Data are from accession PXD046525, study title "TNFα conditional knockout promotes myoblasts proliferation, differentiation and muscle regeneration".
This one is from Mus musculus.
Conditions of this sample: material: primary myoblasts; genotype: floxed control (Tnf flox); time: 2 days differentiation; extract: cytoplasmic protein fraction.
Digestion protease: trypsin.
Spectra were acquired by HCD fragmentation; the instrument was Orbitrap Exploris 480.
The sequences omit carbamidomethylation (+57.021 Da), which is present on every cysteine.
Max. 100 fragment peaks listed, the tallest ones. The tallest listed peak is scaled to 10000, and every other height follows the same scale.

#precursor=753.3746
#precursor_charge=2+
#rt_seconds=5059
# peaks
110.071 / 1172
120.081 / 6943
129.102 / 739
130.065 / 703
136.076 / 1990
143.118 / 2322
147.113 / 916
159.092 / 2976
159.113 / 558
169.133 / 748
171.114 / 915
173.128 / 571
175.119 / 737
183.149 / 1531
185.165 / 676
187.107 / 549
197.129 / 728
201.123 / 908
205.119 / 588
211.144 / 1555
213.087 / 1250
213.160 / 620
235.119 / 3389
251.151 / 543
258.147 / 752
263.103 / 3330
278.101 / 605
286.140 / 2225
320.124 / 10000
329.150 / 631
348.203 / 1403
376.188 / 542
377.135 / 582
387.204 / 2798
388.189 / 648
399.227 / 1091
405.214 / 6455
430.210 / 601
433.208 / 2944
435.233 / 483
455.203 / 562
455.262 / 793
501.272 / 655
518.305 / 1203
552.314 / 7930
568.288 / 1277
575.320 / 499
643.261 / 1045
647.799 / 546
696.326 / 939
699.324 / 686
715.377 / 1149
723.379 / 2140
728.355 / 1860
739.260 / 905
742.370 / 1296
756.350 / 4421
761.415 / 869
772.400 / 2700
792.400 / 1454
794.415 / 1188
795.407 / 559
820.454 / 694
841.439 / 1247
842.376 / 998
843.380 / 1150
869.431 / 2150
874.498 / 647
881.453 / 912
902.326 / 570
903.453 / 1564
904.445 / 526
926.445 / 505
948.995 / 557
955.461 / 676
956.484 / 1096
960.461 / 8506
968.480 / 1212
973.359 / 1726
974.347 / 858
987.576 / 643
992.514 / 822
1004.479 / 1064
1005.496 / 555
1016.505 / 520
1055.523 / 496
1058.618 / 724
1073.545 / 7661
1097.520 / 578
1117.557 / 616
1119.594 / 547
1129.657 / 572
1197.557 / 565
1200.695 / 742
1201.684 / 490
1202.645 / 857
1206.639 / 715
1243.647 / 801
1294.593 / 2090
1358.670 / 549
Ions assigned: y2 = 205.119, y4 = 455.262, y5 = 552.314, y6 = 715.377, y7 = 772.400, y9 = 960.461, y10 = 1073.545, y12 = 1243.647, y13 = 1358.670, b2 = 263.103, b3 = 320.124, b4 = 433.208, y2-H2O = 187.107, a4 = 405.214, internal DGI = 286.140, internal PHI = 348.203, internal DGIL = 399.227, internal PHIS = 435.233, internal GYPH = 455.203, imm. H = 110.071, imm. F = 120.081, imm. Y = 136.076
First choice: FDGILGMGYPHISV, 99%
Mods: none | Molecular formula: C70H104N16O19S | Precursor mass error: -2.5 ppm | Explained intensity: 46% | Bond coverage: 10 of 13 | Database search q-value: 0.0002 | Precursor neutral mass: 1504.735 Da | Residues the ladder does not order: G6-M7, H11-I12, S13-V14